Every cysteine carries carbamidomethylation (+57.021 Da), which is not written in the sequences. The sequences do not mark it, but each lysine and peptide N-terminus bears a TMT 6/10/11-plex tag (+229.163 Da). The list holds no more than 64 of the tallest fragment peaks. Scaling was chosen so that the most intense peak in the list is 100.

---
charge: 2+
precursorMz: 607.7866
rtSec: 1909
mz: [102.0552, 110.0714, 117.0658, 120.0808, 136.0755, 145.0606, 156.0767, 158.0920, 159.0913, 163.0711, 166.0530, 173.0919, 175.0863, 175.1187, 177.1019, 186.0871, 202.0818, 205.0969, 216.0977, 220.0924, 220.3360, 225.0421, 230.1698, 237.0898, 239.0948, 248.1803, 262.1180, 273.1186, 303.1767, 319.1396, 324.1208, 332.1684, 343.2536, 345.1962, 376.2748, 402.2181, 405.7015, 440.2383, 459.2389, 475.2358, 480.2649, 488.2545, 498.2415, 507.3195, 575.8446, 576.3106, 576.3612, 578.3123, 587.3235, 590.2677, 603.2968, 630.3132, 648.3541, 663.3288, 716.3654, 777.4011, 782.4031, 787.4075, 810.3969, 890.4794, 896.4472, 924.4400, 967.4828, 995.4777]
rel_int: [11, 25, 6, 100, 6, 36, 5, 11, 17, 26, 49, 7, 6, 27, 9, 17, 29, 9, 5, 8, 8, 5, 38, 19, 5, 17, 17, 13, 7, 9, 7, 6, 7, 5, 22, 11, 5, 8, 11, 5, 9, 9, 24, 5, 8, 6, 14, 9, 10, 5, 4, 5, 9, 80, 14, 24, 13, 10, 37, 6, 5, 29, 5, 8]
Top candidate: GDGFGFNAGSG (99%)
Modified residues: only the fixed ones | Calculated monoisotopic mass: 1213.5567 Da | Share of listed intensity explained: 49% | Protein match: Chaperonin GroEL (groL, A0A6P1ZMB9) | Protein's organism: Oceanidesulfovibrio marinus | Peptide ends: one end was not made by the enzyme | Order not fixed by the main ion series: G1-D2, F4-G5, S10-G11
Ions assigned: immonium F (120.0808) | y2-H2O (145.0606) | y2 (163.0711) | y3-H2O (202.0818) | int. AGS (216.0977) | y3 (220.0924) | cleaved tag (230.1698) | int. GFG (262.1180) | y4-H2O (273.1186) | int. GFN (319.1396) | b2 (402.2181) | b3 (459.2389) | b5 (663.3288) | a6 (782.4031) | b6 (810.3969) | a7 (896.4472) | b7 (924.4400) | a8 (967.4828) | b8 (995.4777)

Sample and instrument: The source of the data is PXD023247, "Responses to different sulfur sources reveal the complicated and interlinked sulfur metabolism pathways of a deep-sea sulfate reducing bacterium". The sample originates from Oceanidesulfovibrio marinus. Sample details: run type: fraction series; strain: CS1; material: cells. Enzymatic digestion was performed using trypsin. How were the spectra acquired? On Q Exactive Plus, using HCD.